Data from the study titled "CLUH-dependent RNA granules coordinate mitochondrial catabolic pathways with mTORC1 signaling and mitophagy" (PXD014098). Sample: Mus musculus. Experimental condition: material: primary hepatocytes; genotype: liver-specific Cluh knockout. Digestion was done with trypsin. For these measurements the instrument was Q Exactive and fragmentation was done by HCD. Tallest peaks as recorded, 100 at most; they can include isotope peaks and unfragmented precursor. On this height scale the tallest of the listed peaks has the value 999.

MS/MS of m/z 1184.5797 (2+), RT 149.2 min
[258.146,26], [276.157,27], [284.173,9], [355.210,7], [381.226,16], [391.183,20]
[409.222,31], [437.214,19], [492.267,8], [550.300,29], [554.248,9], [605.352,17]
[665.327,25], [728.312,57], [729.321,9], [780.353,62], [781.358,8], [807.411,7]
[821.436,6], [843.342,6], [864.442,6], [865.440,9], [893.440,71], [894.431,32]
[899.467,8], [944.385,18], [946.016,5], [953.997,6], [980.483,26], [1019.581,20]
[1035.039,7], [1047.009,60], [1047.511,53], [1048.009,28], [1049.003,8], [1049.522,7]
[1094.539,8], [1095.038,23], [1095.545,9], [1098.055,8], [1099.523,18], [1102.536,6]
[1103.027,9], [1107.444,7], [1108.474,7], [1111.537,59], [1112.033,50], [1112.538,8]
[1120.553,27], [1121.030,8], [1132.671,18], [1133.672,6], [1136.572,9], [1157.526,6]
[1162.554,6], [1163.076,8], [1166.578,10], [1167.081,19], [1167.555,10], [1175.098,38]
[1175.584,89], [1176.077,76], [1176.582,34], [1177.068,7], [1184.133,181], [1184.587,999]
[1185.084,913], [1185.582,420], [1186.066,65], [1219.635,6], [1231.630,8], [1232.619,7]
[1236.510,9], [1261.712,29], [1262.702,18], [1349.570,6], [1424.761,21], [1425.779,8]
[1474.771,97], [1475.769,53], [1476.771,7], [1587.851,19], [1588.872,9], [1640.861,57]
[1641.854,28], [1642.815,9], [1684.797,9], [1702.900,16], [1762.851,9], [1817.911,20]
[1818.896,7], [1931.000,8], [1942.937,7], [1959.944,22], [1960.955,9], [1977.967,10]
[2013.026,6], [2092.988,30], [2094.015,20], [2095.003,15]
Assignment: GLTHPIRMLLEYTDSSYDEK (99%)
PTMs: none; Theoretical neutral mass: 2367.1417 Da; Precursor mass error: +1.3 ppm; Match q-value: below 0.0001; Source protein: Glutathione S-transferase Mu 1 (Gstm1, P10649); Location: 12-31; Taxon: Mus musculus; Order taken from the database: G1-L2, T3-H4, P5-L9
Assignments: 258.146 y2-H2O; 276.157 y2; 381.226 a4; 391.183 y3; 409.222 b4; 554.248 y4; 728.312 y6; 729.321 y6 iso1; 843.342 y7; 864.442 b15++; 944.385 y8; 980.483 y16++; 1019.581 b9; 1047.009 b18++; 1047.511 b18++ iso1; 1048.009 b18++ iso2; 1099.523 y18++; 1102.536 b19-H2O++; 1103.027 b19-NH3++; 1107.444 y9; 1111.537 b19++; 1112.033 b19++ iso1; 1112.538 b19++ iso2; 1132.671 b10; 1133.672 b10 iso1; 1175.584 p-H2O++; 1176.077 p-H2O++ iso1; 1176.582 p-H2O++ iso2; 1184.587 p++; 1185.084 p++ iso1; 1185.582 p++ iso2; 1236.510 y10; 1261.712 b11; 1349.570 y11; 1424.761 b12; 1640.861 b14; 1641.854 b14 iso1; 1942.937 y16-NH3; 1959.944 y16; 1960.955 y16 iso1; 1977.967 b17; 2092.988 b18